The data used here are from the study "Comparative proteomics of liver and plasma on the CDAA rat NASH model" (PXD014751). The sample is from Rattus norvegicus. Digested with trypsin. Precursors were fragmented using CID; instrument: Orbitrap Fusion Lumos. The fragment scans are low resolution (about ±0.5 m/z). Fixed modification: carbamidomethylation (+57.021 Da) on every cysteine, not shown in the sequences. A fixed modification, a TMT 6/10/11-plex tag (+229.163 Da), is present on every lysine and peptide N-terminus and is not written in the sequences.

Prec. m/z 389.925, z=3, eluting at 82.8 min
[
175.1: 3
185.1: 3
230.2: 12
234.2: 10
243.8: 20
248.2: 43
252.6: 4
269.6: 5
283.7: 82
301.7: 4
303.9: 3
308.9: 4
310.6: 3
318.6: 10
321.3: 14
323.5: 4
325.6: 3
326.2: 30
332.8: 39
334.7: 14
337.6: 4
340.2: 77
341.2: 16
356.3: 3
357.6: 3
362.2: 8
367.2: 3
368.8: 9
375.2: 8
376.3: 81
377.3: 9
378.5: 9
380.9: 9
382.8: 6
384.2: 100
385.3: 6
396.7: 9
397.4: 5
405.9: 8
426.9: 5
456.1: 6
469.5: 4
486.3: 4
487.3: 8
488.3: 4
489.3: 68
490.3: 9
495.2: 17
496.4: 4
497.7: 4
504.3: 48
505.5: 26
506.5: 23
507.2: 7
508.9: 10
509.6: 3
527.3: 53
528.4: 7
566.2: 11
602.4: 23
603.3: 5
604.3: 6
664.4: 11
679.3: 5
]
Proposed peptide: AGHALIK, probability 0.95
Formula: C48[13C]8H96N12[15N]2O12 | Calculated monoisotopic mass: 1166.7541 Da | Matched intensity: 52% | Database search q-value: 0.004 | Protein's organism: Rattus norvegicus | Order not shown by the fragments: A1-G2
Fragment matches:
b3^2: 248.2
b4^2: 283.7
b5^2 or b2-H2O: 340.2
y1: 376.3
y1+i: 377.3
parent-H2O^3: 384.2
b6^2: 396.7
y5^2: 405.9
y2: 489.3
y2+i: 490.3
b3: 495.2
b3+i: 496.4
b4: 566.2
y3: 602.4
y3+i: 603.3
b5: 679.3